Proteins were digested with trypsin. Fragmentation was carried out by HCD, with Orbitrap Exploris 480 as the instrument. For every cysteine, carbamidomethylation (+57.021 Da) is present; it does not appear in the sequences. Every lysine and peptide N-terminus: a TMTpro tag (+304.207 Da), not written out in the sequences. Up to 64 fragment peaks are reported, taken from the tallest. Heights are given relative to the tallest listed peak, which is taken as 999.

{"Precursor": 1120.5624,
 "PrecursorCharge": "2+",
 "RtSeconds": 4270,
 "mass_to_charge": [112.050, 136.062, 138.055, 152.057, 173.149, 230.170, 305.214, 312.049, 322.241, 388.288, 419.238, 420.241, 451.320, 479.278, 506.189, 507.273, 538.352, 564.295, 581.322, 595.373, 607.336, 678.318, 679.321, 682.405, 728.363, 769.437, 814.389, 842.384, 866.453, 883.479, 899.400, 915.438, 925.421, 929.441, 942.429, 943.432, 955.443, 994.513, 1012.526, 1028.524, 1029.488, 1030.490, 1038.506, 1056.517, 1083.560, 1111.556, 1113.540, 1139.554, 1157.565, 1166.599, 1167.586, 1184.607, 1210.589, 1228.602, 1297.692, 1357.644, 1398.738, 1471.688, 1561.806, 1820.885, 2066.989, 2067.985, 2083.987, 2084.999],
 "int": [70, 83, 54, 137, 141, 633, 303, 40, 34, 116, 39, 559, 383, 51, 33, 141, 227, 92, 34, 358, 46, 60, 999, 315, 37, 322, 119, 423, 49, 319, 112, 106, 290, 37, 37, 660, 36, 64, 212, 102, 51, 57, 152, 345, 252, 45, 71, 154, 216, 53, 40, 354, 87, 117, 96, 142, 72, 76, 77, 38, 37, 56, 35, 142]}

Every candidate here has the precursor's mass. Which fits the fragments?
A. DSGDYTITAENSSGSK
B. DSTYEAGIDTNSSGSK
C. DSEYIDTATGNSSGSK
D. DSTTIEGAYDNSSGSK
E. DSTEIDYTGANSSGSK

It's A: DSGDYTITAENSSGSK.

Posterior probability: 0.99
What each peak is: intact tag at 305.214, b1 at 420.241, y1 at 451.320, a2 at 479.278, b2 at 507.273, y2 at 538.352, b3 at 564.295, y3 at 595.373, b4 at 679.321, y4 at 682.405, y5 at 769.437, a5 at 814.389, b5 at 842.384, y6-NH3 at 866.453, y6 at 883.479, a6 at 915.438, b6-H2O at 925.421, b6 at 943.432, y7-H2O at 994.513, y7 at 1012.526, a7 at 1028.524, b7-H2O at 1038.506, b7 at 1056.517, y8 at 1083.560, prec-H2O++ at 1111.556, b8-H2O at 1139.554, b8 at 1157.565, y9-H2O at 1166.599, y9-NH3 at 1167.586, y9 at 1184.607, b9-H2O at 1210.589, b9 at 1228.602, y10 at 1297.692, b10 at 1357.644, y11 at 1398.738, b11 at 1471.688, y12 at 1561.806, y15 at 1820.885